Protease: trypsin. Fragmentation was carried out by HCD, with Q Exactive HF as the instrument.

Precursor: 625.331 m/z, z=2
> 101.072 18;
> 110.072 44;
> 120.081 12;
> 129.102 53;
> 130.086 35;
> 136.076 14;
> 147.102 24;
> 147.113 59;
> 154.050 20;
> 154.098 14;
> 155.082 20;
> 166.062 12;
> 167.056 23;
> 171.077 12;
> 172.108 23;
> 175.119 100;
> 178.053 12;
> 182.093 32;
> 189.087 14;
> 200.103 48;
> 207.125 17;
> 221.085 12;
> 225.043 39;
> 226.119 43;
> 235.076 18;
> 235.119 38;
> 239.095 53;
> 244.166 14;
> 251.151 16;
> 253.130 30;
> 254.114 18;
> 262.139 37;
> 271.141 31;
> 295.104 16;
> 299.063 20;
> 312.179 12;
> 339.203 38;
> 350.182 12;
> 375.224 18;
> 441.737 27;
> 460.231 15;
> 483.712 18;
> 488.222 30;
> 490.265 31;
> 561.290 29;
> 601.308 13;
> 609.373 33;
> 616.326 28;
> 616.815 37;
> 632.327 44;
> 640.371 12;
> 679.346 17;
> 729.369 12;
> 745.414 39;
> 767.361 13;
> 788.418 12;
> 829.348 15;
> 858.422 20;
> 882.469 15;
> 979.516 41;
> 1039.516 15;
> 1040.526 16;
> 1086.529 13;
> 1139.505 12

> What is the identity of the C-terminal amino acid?
K, lysine.

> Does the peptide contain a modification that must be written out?
No, there is none to report.

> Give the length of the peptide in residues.
Peptide length = 12 residues.

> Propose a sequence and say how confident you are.
QAAPHLAGELDK
Probability: 99%

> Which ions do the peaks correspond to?
101.07 [a1], 110.07 [imm. H], 129.10 [y1-H2O], 130.09 [y1-NH3], 147.11 [y1], 172.11 [a2], 182.09 [b2-H2O], 200.10 [b2], 207.13 [int PH-CO], 235.12 [int PH], 251.15 [int HL], 253.13 [b3-H2O], 254.11 [b3-NH3], 262.14 [y2], 271.14 [b3], 350.18 [b4-H2O], 375.22 [y3], 441.74 [y8 2+], 488.22 [b5-NH3], 490.27 [y9 2+], 561.29 [y5], 601.31 [b6-NH3], 616.33 [parent-H2O 2+], 616.82 [parent-NH3 2+], 632.33 [y6], 729.37 [b8-NH3], 745.41 [y7], 858.42 [b9-NH3], 882.47 [y8], 979.52 [y9], 1086.53 [b11-NH3]

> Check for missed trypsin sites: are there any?
Zero missed sites.

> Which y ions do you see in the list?
y1, y2, y3, y5, y6, y7, y8 and y9.